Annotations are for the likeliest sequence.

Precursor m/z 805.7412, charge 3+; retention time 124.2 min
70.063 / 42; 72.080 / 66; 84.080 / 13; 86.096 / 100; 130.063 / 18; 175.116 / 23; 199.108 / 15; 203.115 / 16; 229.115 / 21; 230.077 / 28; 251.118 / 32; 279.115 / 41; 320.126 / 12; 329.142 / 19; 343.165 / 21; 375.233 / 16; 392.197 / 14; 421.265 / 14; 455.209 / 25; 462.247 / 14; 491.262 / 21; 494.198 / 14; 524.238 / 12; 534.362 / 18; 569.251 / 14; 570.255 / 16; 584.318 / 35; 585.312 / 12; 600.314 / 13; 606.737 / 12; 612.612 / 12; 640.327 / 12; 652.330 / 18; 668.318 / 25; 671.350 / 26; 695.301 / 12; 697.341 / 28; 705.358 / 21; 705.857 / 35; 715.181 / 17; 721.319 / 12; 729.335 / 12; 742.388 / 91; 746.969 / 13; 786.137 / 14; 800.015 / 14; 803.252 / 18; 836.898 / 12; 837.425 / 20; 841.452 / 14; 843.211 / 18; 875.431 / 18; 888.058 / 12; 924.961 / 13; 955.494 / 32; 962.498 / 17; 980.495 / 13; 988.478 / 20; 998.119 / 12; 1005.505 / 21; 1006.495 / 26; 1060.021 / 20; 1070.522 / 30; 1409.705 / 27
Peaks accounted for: 175.116 (y(1)); 584.318 (y(4)); 671.350 (y(5)); 742.388 (y(6)); 841.452 (y(7)); 955.494 (y(8)); 1070.522 (y(9)); 1409.705 (y(12)); 705.358 (y(12)++); 1006.495 (b(8)); 837.425 (b(14)++); 988.478 (b(8)-H2O); 230.077 (internal DN); 329.142 (internal DNV); 70.063 (Imm-P); 72.080 (Imm-V); 84.080 (Imm-K-NH3); 86.096 (Imm-L/I); 705.857 (y(12)++ isotope)
Best candidate: (fo)-FM(ox)LVDDKLPELDNVASYVFR (confidence 0.35); else anything else (confidence 0.65)
Measured neutral mass: 2414.202 Da

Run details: The analysed material came from Haloferax mediterranei ATCC 33500. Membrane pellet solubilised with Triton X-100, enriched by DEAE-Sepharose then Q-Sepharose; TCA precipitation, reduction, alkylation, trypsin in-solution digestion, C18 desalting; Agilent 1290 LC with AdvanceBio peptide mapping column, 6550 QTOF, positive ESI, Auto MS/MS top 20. The sample: strain: R-4 (ATCC 33500); material: membrane fraction (detergent micelles); genotype: wild type; treatment: anaerobic with 50 mM nitrate (denitrifying); time: 6 days anaerobic incubation; medium: 20% salt water with 0.5% yeast extract; extract: Triton X-100 solubilised membrane proteins; method: reversed-phase peptide LC, positive ESI QTOF, Auto MS/MS. Protease: trypsin. Fragmentation method: CID.